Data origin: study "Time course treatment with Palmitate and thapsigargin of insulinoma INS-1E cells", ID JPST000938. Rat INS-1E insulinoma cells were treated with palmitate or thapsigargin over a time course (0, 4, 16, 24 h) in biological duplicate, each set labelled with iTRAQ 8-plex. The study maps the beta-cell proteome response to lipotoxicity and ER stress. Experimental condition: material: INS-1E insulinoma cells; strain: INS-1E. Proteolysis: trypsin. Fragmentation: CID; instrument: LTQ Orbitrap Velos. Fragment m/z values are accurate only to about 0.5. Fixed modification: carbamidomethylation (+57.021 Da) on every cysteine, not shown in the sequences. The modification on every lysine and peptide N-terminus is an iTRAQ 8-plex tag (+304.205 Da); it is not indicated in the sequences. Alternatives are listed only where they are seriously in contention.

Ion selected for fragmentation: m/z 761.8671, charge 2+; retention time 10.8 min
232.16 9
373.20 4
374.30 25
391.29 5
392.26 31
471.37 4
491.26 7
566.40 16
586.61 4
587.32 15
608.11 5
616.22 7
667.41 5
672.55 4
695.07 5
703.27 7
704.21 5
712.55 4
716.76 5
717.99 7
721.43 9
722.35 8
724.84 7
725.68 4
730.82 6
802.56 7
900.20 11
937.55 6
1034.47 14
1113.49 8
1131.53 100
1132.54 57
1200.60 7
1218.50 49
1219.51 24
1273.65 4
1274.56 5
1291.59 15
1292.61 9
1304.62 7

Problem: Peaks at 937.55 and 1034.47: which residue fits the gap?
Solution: The separation is 96.92, consistent with proline (P) at residue mass 97.05.

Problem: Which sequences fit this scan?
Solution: SPPSETEGSDGR [0.99]

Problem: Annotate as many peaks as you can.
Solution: 232.16 y2 | 392.26 b1 | 471.37 b2-H2O | 491.26 y5 | 566.40 y11²⁺ | 703.27 y7-H2O | 721.43 y7 | 802.56 b5 | 937.55 y9 | 1034.47 y10 | 1113.49 y11-H2O | 1131.53 y11 | 1132.54 y11 iso1 | 1273.65 b10-H2O | 1274.56 b10-NH3 | 1291.59 b10 | 1292.61 b10 iso1

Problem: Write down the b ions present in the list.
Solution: b1, b5 and b10.